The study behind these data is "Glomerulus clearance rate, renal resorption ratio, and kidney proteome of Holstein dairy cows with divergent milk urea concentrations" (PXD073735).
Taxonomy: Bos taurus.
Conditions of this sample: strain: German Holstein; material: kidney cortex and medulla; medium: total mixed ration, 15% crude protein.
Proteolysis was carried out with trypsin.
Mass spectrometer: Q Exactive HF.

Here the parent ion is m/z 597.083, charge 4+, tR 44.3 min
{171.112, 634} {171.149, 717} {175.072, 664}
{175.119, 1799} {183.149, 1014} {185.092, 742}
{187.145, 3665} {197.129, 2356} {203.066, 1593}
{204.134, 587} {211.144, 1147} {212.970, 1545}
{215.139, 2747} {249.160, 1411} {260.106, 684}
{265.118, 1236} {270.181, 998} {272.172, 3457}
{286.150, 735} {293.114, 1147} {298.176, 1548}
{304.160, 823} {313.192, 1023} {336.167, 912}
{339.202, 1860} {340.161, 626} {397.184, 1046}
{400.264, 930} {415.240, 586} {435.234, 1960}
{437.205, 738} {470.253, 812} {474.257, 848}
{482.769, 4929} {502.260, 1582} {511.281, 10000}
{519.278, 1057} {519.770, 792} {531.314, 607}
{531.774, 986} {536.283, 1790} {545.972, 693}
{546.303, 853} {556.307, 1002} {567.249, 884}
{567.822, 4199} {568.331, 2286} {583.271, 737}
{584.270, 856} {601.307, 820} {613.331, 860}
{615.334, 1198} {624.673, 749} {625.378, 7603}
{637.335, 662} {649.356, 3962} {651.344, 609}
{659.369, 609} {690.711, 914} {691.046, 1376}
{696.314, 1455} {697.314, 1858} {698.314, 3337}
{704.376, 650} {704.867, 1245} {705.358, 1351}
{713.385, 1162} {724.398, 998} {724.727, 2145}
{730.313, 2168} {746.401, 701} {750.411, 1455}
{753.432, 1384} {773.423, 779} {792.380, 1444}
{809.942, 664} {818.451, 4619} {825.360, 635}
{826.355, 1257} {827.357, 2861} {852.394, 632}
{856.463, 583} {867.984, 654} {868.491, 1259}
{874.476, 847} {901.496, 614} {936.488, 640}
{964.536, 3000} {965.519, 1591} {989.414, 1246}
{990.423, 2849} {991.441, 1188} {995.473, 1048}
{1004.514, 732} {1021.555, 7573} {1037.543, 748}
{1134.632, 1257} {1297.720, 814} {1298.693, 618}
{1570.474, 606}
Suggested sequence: ITTPTHVPLQYIGPNQPQKPR
Conf.: secure
Modified residues: none
Chemical formula: C108H173N31O30
Explained intensity: 59%
Bonds covered: 15 of 20
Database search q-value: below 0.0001
From protein: Serine--tRNA ligase, mitochondrial (SARS2, Q9N0F3)
Protein positions: 490-510
Assigned peaks:
ion	m/z
int IG	171.112
y(1)	175.119
int PL-CO	183.149
a(2)	187.145
b(2)-H2O	197.129
int PL	211.144
b(2)	215.139
y(2)	272.172
b(3)-H2O	298.176
y(5) 2+	313.192
int PTH	336.167
int PLQ	339.202
int PNQ	340.161
int GPNQ	397.184
y(3)	400.264
int PTHV	435.234
y(8)-NH3 2+	474.257
y(8) 2+	482.769
y(9) 2+	511.281
y(14) 3+	545.972
y(14) 3+ iso1	546.303
y(10) 2+	567.822
y(16) 3+	624.673
y(5)	625.378
y(11) 2+	649.356
b(6)	651.344
y(18) 3+	690.711
y(18) 3+ iso1	691.046
y(12)-NH3 2+	704.867
y(12) 2+	713.385
y(19) 3+	724.398
y(19) 3+ iso1	724.727
b(7)	750.411
y(6)	753.432
y(14)-NH3 2+	809.942
y(14) 2+	818.451
y(15) 2+	867.984
y(15) 2+ iso1	868.491
y(8)	964.536
y(9)-NH3	1004.514
y(9)	1021.555
y(10)	1134.632
y(11)	1297.720